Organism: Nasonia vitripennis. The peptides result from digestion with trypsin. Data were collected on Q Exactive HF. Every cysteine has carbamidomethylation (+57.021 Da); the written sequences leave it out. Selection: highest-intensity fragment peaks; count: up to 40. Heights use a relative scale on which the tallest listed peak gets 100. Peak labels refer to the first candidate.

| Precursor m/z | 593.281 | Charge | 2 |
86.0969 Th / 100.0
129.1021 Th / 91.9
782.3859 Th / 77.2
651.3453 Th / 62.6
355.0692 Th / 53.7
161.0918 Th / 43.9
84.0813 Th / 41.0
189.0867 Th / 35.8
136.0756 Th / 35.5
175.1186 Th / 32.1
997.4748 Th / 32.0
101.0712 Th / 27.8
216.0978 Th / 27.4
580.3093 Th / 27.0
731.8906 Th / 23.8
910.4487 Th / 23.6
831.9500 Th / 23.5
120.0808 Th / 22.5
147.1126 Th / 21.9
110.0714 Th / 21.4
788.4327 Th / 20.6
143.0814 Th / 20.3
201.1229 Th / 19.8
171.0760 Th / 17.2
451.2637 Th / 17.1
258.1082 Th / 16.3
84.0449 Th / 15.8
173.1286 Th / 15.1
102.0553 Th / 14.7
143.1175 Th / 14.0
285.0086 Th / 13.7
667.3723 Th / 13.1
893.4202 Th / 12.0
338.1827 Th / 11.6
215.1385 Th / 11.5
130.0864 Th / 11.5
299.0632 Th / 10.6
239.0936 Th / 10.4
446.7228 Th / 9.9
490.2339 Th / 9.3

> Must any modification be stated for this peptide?
No reportable modification.

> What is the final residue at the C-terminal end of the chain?
R = arginine.

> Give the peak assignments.
175.1186 → y1+
338.1827 → y2+
451.2637 → y3+
580.3093 → y4+
651.3453 → y5+
782.3859 → y6+
910.4487 → y7+
997.4748 → y8+
189.0867 → b2+
893.4202 → y7-NH3+
446.7228 → y7-H2O++
490.2339 → y8-H2O++
171.0760 → b2-H2O+
258.1082 → b3-H2O+
161.0918 → a2+
216.0978 → internal SQ
84.0449 → imm E-H2O
86.0969 → imm L/I
101.0712 → imm Q
102.0553 → imm E
136.0756 → imm Y

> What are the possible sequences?
TSSQMAELYR
ID confidence: 99%

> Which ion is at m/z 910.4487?
It is y7+ at m/z 910.4487: the last 7 residues (QMAELYR), charge 1+.

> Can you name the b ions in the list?
b2.

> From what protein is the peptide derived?
Protein transport protein Sec24C (100122031, A0A7M7QCQ5), residues 958 to 967; the same sequence is also encoded elsewhere (other genes: 1).

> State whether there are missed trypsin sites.
Missed cleavages: none.